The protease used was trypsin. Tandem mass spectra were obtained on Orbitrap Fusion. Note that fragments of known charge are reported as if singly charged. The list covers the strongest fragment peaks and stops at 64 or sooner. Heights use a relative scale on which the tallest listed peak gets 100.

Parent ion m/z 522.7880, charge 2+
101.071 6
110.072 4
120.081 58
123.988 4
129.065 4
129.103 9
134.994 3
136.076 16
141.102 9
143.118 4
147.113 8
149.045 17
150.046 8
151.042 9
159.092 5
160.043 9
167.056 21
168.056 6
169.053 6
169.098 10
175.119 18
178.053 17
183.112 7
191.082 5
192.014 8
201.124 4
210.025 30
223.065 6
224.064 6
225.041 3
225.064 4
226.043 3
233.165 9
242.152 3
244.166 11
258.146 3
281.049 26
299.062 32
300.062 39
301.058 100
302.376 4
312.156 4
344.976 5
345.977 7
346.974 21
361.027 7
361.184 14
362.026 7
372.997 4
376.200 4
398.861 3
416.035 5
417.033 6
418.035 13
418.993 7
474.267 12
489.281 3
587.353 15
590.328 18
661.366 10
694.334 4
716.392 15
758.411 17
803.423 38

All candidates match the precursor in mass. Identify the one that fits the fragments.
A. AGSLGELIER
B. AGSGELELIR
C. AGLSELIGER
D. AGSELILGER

Chosen: C (AGLSELIGER). Match counts for b and y ions: 3 for A, 2 for B, 8 for C and 5 for D.

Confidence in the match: 99%
Peaks accounted for:
mz,ion
175.119,y1+
361.184,y3+
474.267,y4+
587.353,y5+
716.392,y6+
803.423,y7+
129.065,b2+
242.152,b3+
101.071,a2+